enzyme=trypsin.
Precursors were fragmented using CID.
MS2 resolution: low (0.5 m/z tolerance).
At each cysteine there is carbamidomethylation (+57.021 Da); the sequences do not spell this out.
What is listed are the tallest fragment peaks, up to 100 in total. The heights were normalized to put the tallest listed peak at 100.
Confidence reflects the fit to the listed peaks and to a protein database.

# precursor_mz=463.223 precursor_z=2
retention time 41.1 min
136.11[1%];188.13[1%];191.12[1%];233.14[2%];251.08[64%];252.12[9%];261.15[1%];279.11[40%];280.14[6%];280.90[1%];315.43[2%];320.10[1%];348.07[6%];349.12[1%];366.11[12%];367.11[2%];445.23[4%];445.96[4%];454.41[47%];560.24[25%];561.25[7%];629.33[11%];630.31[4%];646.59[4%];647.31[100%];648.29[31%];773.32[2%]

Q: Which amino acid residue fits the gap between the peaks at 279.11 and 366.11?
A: Here the gap is 87.00, a match for serine (S) with its residue mass of 87.03.

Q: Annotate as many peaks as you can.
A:
| m/z | ion |
|---|---|
| 560.24 | y4 |
| 647.31 | y5 +S |
| 279.11 | b2 +DY |
| 366.11 | b3 +S |
| 773.32 | b6 +PYF |
| 629.33 | y5-18 |
| 348.07 | b3-18 |
| 251.08 | a2 |
| 454.41 | precursor-18^2+ |
| 367.11 | b3 iso1 |
| 561.25 | y4 iso1 |
| 648.29 | y5 iso1 |

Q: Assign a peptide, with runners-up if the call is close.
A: DYSPYFK(+6)
Probability: 98%

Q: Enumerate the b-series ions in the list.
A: b2, b3 and b6.

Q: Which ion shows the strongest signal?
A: The annotation at m/z 647.31 is y5, which stands for the last 5 residues (SPYFK), charge 1+.

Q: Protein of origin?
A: Keratin, type I cytoskeletal 14 (Krt14, Q61781), residues 167 to 173; number of other genes with the same peptide: 5.